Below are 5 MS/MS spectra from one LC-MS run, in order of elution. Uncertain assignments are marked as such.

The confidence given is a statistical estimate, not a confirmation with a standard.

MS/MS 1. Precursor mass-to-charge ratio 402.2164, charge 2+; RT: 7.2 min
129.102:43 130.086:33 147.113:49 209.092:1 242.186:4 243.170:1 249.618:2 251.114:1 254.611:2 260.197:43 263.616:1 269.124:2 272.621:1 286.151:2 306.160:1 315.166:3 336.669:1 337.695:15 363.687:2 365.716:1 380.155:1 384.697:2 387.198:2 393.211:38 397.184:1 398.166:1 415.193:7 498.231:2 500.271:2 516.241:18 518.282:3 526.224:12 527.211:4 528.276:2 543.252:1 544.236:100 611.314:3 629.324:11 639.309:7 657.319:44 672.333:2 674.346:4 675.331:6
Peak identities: nothing assigned
Possible peptides: no peptide assigned

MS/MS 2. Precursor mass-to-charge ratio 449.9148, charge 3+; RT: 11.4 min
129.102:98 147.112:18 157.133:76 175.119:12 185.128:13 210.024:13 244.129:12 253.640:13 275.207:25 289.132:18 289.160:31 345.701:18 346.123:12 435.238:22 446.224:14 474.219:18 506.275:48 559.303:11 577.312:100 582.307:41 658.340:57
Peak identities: 175.119 -> y(1), 506.275 -> y(4), 253.640 -> y(4)²⁺, 577.312 -> y(5), 289.160 -> y(5)²⁺, 345.701 -> y(6)²⁺, 658.340 -> b(6), 157.133 -> int(IA-CO), 185.128 -> int(IA)
Possible peptides: {"AQLHAHIALAM[Oxidation]R": "65%"}

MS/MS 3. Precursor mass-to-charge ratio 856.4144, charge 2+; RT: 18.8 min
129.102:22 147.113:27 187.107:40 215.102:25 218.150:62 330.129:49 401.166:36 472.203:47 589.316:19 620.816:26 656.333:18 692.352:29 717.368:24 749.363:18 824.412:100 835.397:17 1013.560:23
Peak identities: 147.113 -> y(1), 218.150 -> y(2), 589.316 -> y(5), 620.816 -> y(10)²⁺, 656.333 -> y(11)²⁺, 749.363 -> y(13)²⁺, 215.102 -> b(2), 330.129 -> b(3), 401.166 -> b(4), 472.203 -> b(5), 129.102 -> y(1)-H2O, 1013.560 -> y(9)-CH4SO, 717.368 -> y(13)-CH4SO²⁺, 187.107 -> a(2), 824.412 -> parent-CH4SO²⁺
Possible peptides: {"DVDAAYM[Oxidation]NKVELEAK": "80%", "DVDAAYM[Oxidation]NKVELQ[Deamidated]AK": "10%"}

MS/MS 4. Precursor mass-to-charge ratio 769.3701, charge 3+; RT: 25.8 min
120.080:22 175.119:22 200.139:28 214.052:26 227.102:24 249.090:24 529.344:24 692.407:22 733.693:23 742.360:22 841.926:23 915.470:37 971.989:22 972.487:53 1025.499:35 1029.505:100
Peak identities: 175.119 -> y(1), 529.344 -> y(5), 692.407 -> y(6), 841.926 -> y(14)²⁺, 972.487 -> y(16)²⁺, 1029.505 -> y(17)²⁺, 249.090 -> b(2), 120.080 -> imm. F
Possible peptides: {"TM[Oxidation]NNFLDREQ[Deamidated]YGQYALAVR": "45%", "TM[Oxidation]NNFLDREQYGQ[Deamidated]YALAVR": "40%"}

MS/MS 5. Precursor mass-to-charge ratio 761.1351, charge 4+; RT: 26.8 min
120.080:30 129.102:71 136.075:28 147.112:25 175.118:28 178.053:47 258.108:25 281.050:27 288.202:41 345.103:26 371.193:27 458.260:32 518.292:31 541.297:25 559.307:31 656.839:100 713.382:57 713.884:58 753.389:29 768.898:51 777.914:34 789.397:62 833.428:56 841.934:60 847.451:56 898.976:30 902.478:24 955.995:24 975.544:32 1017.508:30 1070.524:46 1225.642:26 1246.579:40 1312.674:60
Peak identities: 175.118 -> y(1), 288.202 -> y(2), 518.292 -> y(4), 847.451 -> y(7), 975.544 -> y(8), 1225.642 -> y(10), 1312.674 -> y(11), 656.839 -> y(11)²⁺, 713.382 -> y(12)²⁺, 841.934 -> y(14)²⁺, 955.995 -> y(16)²⁺, 1070.524 -> y(18)²⁺, 458.260 -> b(4), 559.307 -> b(5), 789.397 -> b(7), 902.478 -> b(8), 1017.508 -> b(9), 1246.579 -> b(11), 768.898 -> y(13)-NH3²⁺, 541.297 -> b(5)-H2O, 258.108 -> int(EQ), 345.103 -> int(DNN[Deamidated]), 371.193 -> int(IEQ), 136.075 -> imm. Y, 713.884 -> y(12)²⁺ isotope
Possible peptides: {"SKELTTEIDNN[Deamidated]IEQISSYKSEITELR": "80%", "SKELTTEIDN[Deamidated]NIEQISSYKSEITELR": "15%", "SKELTTEIDNNIEQ[Deamidated]ISSYKSEITELR": "5%"}

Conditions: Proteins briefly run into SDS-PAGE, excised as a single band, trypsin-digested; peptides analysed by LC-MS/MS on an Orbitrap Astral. Sample details: material: biological traces on historical clothing; extract: SDS-PAGE single band, trypsin digest. Digested with trypsin. MS used: Orbitrap Astral.